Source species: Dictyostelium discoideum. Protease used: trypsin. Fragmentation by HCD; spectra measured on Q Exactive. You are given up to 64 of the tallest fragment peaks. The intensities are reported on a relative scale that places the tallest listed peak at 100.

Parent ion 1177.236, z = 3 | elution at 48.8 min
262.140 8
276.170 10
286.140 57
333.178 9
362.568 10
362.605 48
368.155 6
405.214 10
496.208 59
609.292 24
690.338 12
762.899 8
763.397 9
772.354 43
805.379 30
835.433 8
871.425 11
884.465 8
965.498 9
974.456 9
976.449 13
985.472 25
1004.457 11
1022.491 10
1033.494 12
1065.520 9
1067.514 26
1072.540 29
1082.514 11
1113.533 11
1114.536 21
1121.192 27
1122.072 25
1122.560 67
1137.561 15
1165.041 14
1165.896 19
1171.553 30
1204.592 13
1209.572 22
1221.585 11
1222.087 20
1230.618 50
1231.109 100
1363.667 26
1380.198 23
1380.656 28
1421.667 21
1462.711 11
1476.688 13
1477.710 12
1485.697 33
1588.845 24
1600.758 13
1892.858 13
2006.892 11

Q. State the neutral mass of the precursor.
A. Multiplying (m/z − 1.00728) by 3 gives a neutral mass of 3528.686 Da.

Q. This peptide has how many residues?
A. A total of 30 residues.

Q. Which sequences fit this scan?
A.
  GIDFKEDGNILGHKLEYNYNSHNVYIM[Dioxidation]ADK 90%

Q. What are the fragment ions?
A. y_2 262.14, b_3 286.14, y_3 333.18, internal FKE 405.21, y_4 496.21, y_5 609.29, b_6 690.34, b_14(2+) 762.90, b_14(2+) iso1 763.40, y_6 772.35, b_7 805.38, y_7 871.43, b_17(2+) 965.50, b_9 976.45, y_8 985.47, b_18(2+) 1022.49, y_17(2+) 1067.51, precursor-NH3(3+) 1171.55, b_21(2+) 1204.59, y_10 1209.57, y_25-NH3(2+) 1476.69

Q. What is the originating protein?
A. Green fluorescent protein (GFP, P42212, Aequorea victoria), residues 127 to 156.

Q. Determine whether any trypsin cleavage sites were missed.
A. Missed after K5 and K14; count 2.